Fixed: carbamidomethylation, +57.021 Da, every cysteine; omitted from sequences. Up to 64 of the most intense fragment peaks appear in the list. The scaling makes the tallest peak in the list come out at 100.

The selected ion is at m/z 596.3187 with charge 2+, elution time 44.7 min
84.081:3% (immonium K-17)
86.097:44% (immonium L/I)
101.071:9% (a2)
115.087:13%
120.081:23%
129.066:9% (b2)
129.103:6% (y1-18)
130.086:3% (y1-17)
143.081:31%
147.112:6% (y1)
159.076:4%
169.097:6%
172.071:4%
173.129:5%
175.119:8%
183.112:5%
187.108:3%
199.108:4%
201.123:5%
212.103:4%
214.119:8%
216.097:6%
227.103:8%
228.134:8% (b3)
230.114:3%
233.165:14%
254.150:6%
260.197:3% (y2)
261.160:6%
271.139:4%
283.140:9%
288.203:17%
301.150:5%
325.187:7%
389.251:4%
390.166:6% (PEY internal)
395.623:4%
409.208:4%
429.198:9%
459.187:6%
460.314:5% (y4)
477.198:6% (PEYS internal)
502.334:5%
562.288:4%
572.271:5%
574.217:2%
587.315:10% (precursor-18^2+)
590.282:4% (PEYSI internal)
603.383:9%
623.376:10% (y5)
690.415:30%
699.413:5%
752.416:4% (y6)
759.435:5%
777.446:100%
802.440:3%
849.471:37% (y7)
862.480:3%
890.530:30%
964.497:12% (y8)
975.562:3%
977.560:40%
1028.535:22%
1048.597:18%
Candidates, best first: {"GAVDPEYSIIK": 0.99}
Modifications: none
Precursor error: +3.8 ppm
Backbone bonds with an ion: 8 of 10
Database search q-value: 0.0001
Observed mass: 1190.623 Da
Stretches of unproven order: G1-A2, S8-I9
Likely also present: AAASLSSTLLTR/2 at m/z 595.84, with b2 143.08, y1 175.12, b3 214.12, b4 301.15, y3 389.25, y4 502.33, y5 603.38, y6 690.42, y7 777.45, y8 890.53, y9 977.56, y10 1048.60

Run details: Sample source (organism): Schistosoma mansoni. Conditions of this sample: material: esophageal fragment; time: adult, 45 days after mouse infection. Proteolysis was carried out with trypsin.